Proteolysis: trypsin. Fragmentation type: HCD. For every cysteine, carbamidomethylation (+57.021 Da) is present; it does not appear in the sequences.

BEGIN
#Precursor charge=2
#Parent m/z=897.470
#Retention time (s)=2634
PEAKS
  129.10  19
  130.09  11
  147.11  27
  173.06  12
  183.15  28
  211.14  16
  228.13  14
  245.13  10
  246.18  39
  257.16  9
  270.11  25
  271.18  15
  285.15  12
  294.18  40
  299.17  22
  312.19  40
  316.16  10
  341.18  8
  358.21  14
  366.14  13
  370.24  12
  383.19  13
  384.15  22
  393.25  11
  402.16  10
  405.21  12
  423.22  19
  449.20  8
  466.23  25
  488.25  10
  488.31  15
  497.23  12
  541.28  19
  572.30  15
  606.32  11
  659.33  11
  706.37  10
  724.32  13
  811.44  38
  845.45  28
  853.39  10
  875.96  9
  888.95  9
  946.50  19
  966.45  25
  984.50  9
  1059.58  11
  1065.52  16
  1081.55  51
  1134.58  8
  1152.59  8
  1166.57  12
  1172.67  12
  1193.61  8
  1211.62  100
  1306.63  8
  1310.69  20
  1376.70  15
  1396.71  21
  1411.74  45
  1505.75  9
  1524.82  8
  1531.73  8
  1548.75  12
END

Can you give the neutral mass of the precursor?
(m/z − 1.00728) × 2 = 1792.925 Da.

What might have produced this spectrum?
[+43.0058]-EPITVPERPEDLEVK
Match confidence: 0.99

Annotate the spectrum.
129.10 [y1-H2O] | 130.09 [y1-NH3] | 147.11 [y1] | 173.06 [b1] | 246.18 [y2] | 270.11 [b2] | 294.18 [int. PIT-H2O] | 312.19 [int. PIT] | 383.19 [b3] | 466.23 [b4-H2O] | 488.31 [y4] | 606.32 [y10(2+)] | 706.37 [y12(2+)] | 724.32 [int. PERPED] | 811.44 [y14(2+)] | 888.95 [parent-NH3(2+)] | 1193.61 [y10-H2O] | 1211.62 [y10] | 1306.63 [b11] | 1310.69 [y11] | 1411.74 [y12] | 1524.82 [y13] | 1531.73 [b13-NH3] | 1548.75 [b13]

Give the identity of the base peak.
That peak, m/z 1211.62, is y10: the last 10 residues (PERPEDLEVK), charge 1+.

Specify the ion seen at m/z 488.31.
The annotation at m/z 488.31 is y4, which stands for the last 4 residues (LEVK), charge 1+.